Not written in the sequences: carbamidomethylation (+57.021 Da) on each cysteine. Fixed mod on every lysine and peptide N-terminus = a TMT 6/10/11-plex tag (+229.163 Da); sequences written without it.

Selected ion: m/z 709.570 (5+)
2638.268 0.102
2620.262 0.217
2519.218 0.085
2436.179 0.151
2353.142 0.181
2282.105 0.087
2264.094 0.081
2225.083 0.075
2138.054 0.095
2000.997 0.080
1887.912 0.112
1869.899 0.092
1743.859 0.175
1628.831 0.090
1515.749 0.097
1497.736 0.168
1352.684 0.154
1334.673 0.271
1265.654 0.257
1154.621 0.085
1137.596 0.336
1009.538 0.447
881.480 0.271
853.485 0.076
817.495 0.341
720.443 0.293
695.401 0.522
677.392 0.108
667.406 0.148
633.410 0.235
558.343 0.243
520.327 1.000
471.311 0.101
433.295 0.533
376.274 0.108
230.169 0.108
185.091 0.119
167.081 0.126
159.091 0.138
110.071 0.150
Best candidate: AAVSHWQQQSYLDSGIHSGATTTAPSLSGK
Estimated confidence: secure, 99%
PTMs: only the fixed ones
Molecular formula: C149[13C]8H245N41[15N]2O50
Theoretical neutral mass: 3542.8160 Da
Share of listed intensity explained: 95%
Cleavages seen: 23 of 29
Species: Homo sapiens
Residues whose order the peaks leave open: A1-V3, S14-G15, T21-A24
Peak assignments: {"Imm-H": 110.071, "Imm-W": 159.091, "internal-PS-H2O": 167.081, "internal-PS": 185.091, "intact tag": 230.169, "y1": 376.274, "y2": 433.295, "b3": 471.311, "y3": 520.327, "b4": 558.343, "y4": 633.410, "a5": 667.406, "b5-H2O": 677.392, "b5": 695.401, "y5": 720.443, "y6": 817.495, "a6": 853.485, "b6": 881.480, "b7": 1009.538, "b8": 1137.596, "b9": 1265.654, "b10-H2O": 1334.673, "b10": 1352.684, "b11-H2O": 1497.736, "b11": 1515.749, "b12": 1628.831, "b13": 1743.859, "b15-H2O": 1869.899, "b15": 1887.912, "b16": 2000.997, "b17": 2138.054, "b18": 2225.083, "b19-H2O": 2264.094, "b19": 2282.105, "b20": 2353.142, "b21-H2O": 2436.179, "b23-H2O": 2638.268}

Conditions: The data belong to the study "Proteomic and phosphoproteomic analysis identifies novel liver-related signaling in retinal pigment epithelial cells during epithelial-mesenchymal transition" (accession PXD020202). Origin (species): Homo sapiens. Digest: trypsin. Spectra from Q Exactive. Peaks come from MaxQuant's processed lists, in which most multiply charged fragments are given as 1+.